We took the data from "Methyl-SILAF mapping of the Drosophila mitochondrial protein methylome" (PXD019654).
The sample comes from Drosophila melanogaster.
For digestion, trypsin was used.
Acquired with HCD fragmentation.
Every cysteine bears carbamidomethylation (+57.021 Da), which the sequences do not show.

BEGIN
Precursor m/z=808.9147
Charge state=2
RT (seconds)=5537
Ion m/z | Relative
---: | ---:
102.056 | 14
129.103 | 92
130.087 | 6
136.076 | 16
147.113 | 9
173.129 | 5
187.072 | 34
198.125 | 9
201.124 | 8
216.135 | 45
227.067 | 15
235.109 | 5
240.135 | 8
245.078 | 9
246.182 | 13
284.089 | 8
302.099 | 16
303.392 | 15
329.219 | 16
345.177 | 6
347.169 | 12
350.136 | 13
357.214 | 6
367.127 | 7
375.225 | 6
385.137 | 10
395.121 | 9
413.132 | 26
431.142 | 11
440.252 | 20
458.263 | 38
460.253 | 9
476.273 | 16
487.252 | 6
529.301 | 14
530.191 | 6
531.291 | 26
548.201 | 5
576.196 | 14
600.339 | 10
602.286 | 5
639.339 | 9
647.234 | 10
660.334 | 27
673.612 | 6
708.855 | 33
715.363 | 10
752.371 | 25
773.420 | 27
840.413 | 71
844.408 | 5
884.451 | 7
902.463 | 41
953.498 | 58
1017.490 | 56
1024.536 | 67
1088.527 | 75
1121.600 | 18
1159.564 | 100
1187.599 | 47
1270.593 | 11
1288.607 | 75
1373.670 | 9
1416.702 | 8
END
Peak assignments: 1159.564 [y11], 1288.607 [y12], 1088.527 [y10], 1017.490 [y9], 216.135 [int(SK)], 902.463 [y8], 458.263 [b4], 187.072 [int(AD)], 708.855 [y13²⁺], 660.334 [y6], 773.420 [y7], 531.291 [y5], 752.371 [y14²⁺], 440.252 [b4-H2O], 329.219 [b3], 227.067 [int(DE-H2O)], 529.301 [b5], 102.056 [imm E], 347.169 [y3], 1270.593 [y12-H2O], 715.363 [b7], 600.339 [b6], 198.125 [int(SK-H2O)], 245.078 [int(DE)], 460.253 [y4], 1416.702 [y13], 201.124 [b2], 884.451 [y8-H2O], 345.177 [int(SKE)], 173.129 [a2], 844.408 [b8]
Sequences that fit:
- ISKEAADELEALRGD | 99%
PTMs: none; Molecular formula: C67H113N19O27; Error: +5.9 ppm; Bond coverage: 12 of 14; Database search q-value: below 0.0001; Protein: NADH dehydrogenase [ubiquinone] 1 beta subcomplex subunit 5, mitochondrial (ND-SGDH, Q9VTU2); Neutral mass: 1615.815 Da
Probable co-eluting peptide: ENGEYALSNYTEVK, charge 2, m/z 808.88; its peaks: 147.113 [y1], 246.182 [y2], 375.225 [y3], 476.273 [y4], 639.339 [y5], 840.413 [y7], 953.498 [y8], 1024.536 [y9], 1187.599 [y10], 1373.670 [y12]